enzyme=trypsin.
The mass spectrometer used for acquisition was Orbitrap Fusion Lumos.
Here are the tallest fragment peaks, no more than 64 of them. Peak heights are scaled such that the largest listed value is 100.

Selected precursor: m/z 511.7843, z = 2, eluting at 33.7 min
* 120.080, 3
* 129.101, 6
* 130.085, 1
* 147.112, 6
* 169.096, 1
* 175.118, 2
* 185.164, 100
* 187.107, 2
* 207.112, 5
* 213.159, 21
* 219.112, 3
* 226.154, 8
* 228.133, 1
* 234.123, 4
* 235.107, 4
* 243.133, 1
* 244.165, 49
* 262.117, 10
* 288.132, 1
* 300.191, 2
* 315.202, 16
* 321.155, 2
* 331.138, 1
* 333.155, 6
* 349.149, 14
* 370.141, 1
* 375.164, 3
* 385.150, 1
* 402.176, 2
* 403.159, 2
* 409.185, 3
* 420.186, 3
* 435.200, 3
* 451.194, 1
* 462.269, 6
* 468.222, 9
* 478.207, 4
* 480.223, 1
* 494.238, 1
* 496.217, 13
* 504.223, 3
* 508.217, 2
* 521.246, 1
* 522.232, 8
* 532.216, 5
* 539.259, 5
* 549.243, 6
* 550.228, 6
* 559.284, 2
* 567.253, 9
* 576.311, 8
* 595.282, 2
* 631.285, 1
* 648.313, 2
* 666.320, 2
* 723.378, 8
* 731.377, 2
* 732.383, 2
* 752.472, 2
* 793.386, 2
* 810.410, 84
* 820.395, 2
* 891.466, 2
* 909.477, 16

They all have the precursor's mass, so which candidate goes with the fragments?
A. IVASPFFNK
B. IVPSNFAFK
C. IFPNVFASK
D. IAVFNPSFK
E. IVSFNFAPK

E: IVSFNFAPK.

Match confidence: 99%
Identified fragments: immonium F at 120.08, y1-H2O at 129.10, y1-NH3 at 130.09, y1 at 147.11, internal AP at 169.10, a2 at 185.16, internal VS at 187.11, internal SF-CO at 207.11, b2 at 213.16, internal FA at 219.11, y2-H2O at 226.15, internal FN-CO at 234.12, internal SF at 235.11, y2 at 244.17, internal FN at 262.12, b3 at 300.19, y3 at 315.20, internal SFN-H2O at 331.14, internal NFA at 333.16, internal SFN at 349.15, internal FNF at 409.19, y4 at 462.27, internal FNFA at 480.22, internal SFNF at 496.22, y5-NH3 at 559.28, y5 at 576.31, y6 at 723.38, y7-NH3 at 793.39, y7 at 810.41, y8-H2O at 891.47, y8 at 909.48